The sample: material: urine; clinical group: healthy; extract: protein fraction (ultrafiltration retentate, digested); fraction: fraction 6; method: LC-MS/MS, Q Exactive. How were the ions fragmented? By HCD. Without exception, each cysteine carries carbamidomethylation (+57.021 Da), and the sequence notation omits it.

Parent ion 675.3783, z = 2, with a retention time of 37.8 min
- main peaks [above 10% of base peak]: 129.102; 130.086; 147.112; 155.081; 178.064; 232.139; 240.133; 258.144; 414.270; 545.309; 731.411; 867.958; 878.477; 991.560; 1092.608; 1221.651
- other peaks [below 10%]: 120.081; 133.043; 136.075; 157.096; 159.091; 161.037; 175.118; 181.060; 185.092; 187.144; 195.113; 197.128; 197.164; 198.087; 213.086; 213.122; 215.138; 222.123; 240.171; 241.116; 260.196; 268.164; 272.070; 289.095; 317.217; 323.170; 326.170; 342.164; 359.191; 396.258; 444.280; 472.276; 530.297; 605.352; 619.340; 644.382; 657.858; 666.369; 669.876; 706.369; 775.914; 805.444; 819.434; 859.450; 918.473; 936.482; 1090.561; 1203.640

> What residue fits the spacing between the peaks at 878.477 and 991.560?
The gap equals 113.083 and corresponds to leucine or isoleucine (L/I), which has a residue mass of 113.084.

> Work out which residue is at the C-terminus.
Lysine, K.

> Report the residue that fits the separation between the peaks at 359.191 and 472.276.
A difference of 113.085 is observed; it matches leucine or isoleucine (L/I), residue mass 113.084.

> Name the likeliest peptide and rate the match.
KETLFSVMPGLK 99%

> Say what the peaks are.
y1 +K: 147.112
y2 +L: 260.196
y3 +G: 317.217
y4 +P: 414.270
y5 +M: 545.309
y6 +V: 644.382
y7 +S: 731.411
y8 +F: 878.477
y9 +L: 991.560
y10 +T: 1092.608
y11 +E: 1221.651
b2 +KE: 258.144
b3 +T: 359.191
b4 +L: 472.276
b5 +F: 619.340
b6 +S: 706.369
b7 +V: 805.444
b8 +M: 936.482
b10 +PG: 1090.561
b11 +L: 1203.640
y1-H2O: 129.102
y1-NH3: 130.086
y4-H2O: 396.258
b2-H2O: 240.133
b2-NH3: 241.116
b3-NH3: 342.164
b8-H2O: 918.473
a4: 444.280
precursor-H2O(2+): 666.369
int. PG: 155.081
int. TL-CO: 187.144
int. TL-H2O: 197.128
int. TL: 215.138
int. PGL: 268.164
immonium F: 120.081

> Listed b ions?
b2, b3, b4, b5, b6, b7, b8, b10 and b11.